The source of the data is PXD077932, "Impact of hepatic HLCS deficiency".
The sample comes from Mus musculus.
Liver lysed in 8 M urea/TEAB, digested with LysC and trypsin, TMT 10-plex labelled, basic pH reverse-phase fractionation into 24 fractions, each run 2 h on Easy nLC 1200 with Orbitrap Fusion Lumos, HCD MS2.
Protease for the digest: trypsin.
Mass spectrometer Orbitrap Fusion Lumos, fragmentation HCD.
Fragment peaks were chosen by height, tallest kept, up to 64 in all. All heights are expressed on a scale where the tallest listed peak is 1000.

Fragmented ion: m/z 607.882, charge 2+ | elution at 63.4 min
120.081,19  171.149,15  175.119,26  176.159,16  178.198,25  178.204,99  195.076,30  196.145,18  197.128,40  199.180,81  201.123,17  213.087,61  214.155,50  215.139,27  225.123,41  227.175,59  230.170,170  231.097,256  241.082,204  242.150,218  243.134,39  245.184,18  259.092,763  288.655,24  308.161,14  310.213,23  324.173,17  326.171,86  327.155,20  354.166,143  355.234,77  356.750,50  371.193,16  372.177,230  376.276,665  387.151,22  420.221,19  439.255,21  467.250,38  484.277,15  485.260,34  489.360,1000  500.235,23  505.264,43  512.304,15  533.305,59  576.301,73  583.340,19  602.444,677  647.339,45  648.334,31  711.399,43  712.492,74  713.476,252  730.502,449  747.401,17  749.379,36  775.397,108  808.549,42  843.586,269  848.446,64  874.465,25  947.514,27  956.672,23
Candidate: EEILQILK(+229.16) 99%
Mods: a TMT 6/10/11-plex tag on K8; Chemical formula: C53[13C]4H100N11[15N]O16; Monoisotopic mass: 1213.7485 Da; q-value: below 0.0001; Protein: Microsomal triglyceride transfer protein large subunit (Mttp, O08601); Location: 342-349; Protein's organism: Mus musculus; Measured neutral mass: 1213.749 Da
Peak annotations:
mz,ion
489.360,y2
259.092,b2
602.444,y3
376.276,y1
730.502,y4
843.586,y5
231.097,a2
713.476,y4-17
372.177,b3
242.150,LQ internal
241.082,b2-18
230.170,cleaved tag
354.166,b3-18
199.180,IL-28 internal
355.234,ILQ internal
712.492,y4-18
227.175,IL internal
214.155,LQ-28 internal
225.123,EI-18 internal
243.134,EI internal
467.250,b4-18
485.260,b4
215.139,EI-28 internal
956.672,y6
484.277,EILQ internal